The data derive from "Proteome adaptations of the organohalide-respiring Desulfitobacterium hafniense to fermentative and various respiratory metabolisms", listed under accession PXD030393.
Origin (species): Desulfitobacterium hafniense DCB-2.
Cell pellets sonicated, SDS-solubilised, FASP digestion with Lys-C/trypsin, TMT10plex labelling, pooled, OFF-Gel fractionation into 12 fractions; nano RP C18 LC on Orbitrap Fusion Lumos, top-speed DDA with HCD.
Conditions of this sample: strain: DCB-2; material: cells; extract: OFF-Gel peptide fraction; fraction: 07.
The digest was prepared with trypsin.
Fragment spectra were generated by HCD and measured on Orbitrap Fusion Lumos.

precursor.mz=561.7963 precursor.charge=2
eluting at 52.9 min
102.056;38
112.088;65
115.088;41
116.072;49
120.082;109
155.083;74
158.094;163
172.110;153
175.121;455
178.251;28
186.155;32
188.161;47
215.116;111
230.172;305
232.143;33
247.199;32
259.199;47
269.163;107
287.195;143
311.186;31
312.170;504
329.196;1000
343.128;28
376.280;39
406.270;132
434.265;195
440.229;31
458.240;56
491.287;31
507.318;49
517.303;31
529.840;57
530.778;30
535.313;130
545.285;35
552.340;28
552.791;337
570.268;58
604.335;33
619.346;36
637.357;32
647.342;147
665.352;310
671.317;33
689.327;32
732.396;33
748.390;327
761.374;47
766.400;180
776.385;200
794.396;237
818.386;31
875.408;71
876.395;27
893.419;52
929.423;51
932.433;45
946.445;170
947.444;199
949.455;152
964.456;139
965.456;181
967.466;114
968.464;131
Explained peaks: none
Call: no peptide assigned
Precursor neutral mass: 1121.578 Da